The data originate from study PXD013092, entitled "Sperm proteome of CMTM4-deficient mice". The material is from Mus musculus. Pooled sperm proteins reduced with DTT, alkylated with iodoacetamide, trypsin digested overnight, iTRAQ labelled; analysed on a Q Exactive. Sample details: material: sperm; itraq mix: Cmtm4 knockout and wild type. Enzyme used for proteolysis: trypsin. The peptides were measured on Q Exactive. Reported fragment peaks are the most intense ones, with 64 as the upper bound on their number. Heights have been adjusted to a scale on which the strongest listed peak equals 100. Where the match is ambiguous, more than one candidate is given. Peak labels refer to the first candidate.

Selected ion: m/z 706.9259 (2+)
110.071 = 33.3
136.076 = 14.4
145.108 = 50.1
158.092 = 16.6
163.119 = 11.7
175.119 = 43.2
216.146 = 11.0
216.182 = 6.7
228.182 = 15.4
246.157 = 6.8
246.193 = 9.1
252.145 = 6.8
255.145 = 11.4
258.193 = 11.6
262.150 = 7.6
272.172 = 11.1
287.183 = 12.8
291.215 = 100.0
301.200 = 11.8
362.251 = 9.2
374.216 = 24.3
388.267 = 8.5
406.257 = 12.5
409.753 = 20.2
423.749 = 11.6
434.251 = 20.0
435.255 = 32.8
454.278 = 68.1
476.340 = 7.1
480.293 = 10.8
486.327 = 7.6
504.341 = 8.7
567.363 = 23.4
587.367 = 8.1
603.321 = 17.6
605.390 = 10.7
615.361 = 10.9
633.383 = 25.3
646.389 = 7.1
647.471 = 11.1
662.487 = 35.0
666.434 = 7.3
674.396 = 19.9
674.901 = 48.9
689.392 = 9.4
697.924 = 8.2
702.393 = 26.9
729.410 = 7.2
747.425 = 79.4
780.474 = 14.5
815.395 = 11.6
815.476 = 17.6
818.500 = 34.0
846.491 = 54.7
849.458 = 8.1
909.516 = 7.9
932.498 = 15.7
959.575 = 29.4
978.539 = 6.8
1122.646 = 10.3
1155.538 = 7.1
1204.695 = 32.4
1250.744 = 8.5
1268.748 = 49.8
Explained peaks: 291.22 y1, 747.43 b4, 454.28 y2, 846.49 b5, 145.11 cleaved tag, 818.50 a5, 959.58 b6, 633.38 b3, 374.22 b4++, 567.36 y3, 780.47 y5, 136.08 imm Y, 423.75 b5++, 615.36 int(K(+144.10)ENV), 480.29 b6++, 605.39 a3, 1122.65 b7, 504.34 b2, 697.92 prec-H2O++, 909.52 y6, 486.33 b2-H2O, 666.43 y4, 729.41 b4-H2O, 476.34 a2
Best hit: (+144.10)-SK(+144.10)ENVLYK(+144.10)
Confidence: secure, 99%
PTMs: an iTRAQ 4-plex tag on the N-terminus, an iTRAQ 4-plex tag on K2 and an iTRAQ 4-plex tag on K8
Formula: C56[13C]9H109N14[15N]3O17
Mass error: -2.0 ppm
Explained intensity: 48%
Bond coverage: 6 of 7
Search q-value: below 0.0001
Protein: 26S proteasome regulatory subunit 4 (Psmc1, P62192)
Residues: 422-429
Taxon: Mus musculus
Observed mass: 1411.837 Da